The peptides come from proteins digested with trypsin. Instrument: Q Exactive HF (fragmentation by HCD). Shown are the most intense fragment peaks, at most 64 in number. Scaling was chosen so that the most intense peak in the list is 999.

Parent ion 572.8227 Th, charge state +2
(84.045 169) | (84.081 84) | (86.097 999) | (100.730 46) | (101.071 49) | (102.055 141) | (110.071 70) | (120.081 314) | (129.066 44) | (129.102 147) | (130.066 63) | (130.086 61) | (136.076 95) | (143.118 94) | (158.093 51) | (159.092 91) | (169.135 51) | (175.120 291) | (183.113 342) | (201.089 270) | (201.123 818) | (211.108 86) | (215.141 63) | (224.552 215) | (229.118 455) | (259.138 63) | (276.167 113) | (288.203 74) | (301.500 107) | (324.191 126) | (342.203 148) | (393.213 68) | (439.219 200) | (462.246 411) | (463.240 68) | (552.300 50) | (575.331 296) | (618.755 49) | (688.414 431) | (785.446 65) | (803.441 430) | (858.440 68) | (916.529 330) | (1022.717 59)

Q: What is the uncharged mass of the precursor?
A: Mass (neutral) 1143.631 Da, computed as (m/z − 1.00728) × 2.

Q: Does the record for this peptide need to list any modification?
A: No reportable modification.

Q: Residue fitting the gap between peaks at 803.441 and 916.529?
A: A gap of 113.088 fits leucine or isoleucine (L/I), residue mass 113.084.

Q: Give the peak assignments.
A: 175.120: y1 +R; 276.167: y2 +T; 462.246: y3 +W; 575.331: y4 +I; 688.414: y5 +L; 803.441: y6 +D; 916.529: y7 +L; 229.118: b2 +EV; 342.203: b3 +L; 158.093: y1-NH3; 259.138: y2-NH3; 211.108: b2-H2O; 324.191: b3-H2O; 439.219: b4-H2O; 552.300: b5-H2O; 102.055: a1; 201.123: a2; 84.045: immonium E-H2O; 86.097: immonium L/I; 159.092: immonium W

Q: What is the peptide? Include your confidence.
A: EVLDLIWTR [firm]

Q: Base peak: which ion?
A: The m/z 86.097 peak is immonium L/I, meaning the immonium ion of leucine or isoleucine.